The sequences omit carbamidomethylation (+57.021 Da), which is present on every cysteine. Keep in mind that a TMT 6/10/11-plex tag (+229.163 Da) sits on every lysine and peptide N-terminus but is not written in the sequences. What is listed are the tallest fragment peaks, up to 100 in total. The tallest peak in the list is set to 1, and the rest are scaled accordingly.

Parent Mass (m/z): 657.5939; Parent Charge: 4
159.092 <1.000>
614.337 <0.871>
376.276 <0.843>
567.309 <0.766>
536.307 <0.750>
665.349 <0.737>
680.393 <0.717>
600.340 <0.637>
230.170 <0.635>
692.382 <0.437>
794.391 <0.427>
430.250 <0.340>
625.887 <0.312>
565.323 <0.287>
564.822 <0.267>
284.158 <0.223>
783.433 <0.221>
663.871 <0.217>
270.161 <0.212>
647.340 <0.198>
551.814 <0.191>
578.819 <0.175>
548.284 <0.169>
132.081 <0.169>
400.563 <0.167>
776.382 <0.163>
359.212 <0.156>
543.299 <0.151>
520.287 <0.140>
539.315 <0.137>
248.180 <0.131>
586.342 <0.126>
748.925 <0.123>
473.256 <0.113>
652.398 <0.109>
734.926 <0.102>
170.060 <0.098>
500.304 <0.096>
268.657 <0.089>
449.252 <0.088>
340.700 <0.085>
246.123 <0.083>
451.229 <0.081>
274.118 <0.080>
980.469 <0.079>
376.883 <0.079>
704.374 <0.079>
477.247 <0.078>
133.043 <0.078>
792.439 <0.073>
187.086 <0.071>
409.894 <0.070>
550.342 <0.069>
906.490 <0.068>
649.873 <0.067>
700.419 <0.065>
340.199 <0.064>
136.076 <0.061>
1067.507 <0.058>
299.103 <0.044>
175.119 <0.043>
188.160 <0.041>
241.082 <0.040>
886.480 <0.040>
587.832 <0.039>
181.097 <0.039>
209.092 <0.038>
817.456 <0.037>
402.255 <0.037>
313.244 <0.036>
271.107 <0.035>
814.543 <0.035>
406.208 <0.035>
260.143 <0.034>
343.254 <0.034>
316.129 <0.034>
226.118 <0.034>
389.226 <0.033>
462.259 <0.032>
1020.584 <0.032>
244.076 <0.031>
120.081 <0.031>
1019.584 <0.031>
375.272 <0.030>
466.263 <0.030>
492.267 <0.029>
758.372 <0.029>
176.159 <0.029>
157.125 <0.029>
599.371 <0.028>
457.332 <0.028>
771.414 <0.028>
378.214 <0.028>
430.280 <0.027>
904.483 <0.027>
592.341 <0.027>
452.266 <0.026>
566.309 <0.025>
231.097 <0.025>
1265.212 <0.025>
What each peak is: 376.276 -> y1, 536.307 -> y2, 268.657 -> y2(2+), 665.349 -> y3, 794.391 -> y4, 980.469 -> y5, 1067.507 -> y6, 359.212 -> b1, 430.250 -> b2, 567.309 -> b3, 284.158 -> b3(2+), 680.393 -> b4, 340.700 -> b4(2+), 389.226 -> b5(2+), 466.263 -> b7(2+), 260.143 -> y2-NH3(2+), 647.340 -> y3-H2O, 776.382 -> y4-H2O, 402.255 -> a2, 539.315 -> a3, 652.398 -> a4, 226.118 -> int. PGA, 246.123 -> int. SW-CO, 274.118 -> int. SW, 316.129 -> int. WE, 133.043 -> immonium C(cam), 159.092 -> immonium W, 230.170 -> cleaved tag
Best hit: EAHLPPGAM(+15.99)AAVGLSWEECK, 0.90
Molecular formula: C110[13C]8H185N27[15N]2O34S2; Precursor error: +6.7 ppm; Intensity explained: 51%; Cleavages seen: 12 of 19; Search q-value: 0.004; Order taken from the database: P6-G7, A8-L14

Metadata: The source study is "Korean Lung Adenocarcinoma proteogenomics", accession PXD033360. The sample was obtained from Homo sapiens. Sample conditions: material: lung tissue; clinical group: never-smoker lung adenocarcinoma without EGFR or ALK alteration; extract: tryptic peptides, high-pH reversed-phase fraction, global proteome; fraction: 14. Cleaved with trypsin. The fragmentation method was HCD, and the measurements were made on Q Exactive.